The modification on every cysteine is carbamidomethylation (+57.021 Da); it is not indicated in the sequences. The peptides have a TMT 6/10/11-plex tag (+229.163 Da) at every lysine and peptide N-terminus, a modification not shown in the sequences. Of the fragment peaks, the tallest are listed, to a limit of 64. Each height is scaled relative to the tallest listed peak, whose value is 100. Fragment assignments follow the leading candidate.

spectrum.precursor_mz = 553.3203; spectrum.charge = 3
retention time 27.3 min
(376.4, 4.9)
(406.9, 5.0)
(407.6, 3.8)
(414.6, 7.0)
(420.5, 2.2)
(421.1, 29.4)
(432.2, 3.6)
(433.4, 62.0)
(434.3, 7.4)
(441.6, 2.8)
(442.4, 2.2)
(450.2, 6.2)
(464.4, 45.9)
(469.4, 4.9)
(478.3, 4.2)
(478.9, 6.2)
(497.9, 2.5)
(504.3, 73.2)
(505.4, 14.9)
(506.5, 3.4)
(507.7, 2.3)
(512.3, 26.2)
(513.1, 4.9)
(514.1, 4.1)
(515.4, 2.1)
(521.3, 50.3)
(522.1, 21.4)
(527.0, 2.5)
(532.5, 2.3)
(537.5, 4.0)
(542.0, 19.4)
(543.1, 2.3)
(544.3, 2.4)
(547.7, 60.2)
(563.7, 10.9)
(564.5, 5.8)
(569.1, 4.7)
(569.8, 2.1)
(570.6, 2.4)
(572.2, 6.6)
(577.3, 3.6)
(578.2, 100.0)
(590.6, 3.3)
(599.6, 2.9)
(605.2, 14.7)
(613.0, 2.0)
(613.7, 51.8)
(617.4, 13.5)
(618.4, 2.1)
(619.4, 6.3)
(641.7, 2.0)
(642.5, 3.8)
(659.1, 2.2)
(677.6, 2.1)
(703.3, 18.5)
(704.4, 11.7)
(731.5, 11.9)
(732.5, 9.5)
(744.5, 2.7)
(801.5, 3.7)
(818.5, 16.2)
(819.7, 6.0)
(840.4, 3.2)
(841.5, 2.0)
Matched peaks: [(433.4, "y_2"), (504.3, "y_3"), (617.4, "y_4"), (731.5, "y_5"), (818.5, "y_6"), (478.3, "y_7++"), (703.3, "b_4"), (840.4, "b_5"), (421.1, "b_5++"), (464.4, "b_6++"), (521.3, "b_7++"), (578.2, "b_8++"), (613.7, "b_9++"), (512.3, "b_7-H2O++"), (547.7, "p-H2O+++"), (434.3, "y_2 M+1"), (505.4, "y_3 M+1"), (618.4, "y_4 M+1"), (819.7, "y_6 M+1"), (841.5, "b_5 M+1")]
Best match: IQTMHSNLAGK
Reliability: 0.99
Runners-up: n/a
PTMs: only the fixed ones; Chemical formula: C66[13C]8H126N18[15N]2O20S; Calculated monoisotopic mass: 1656.9387 Da; Residues whose order the peaks leave open: I1-M4, G10-K11

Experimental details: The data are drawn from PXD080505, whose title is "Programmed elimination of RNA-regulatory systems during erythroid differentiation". Species listed for the study: Homo sapiens and Mus musculus. Sample details: material: sorted blood reticulocytes; method: TMT multiplexed, SPS-MS3 with FAIMS; fraction: BPRP fraction 02. The peptides result from digestion with trypsin. MS/MS fragmentation: CID. Fragment tolerance: 0.5 m/z.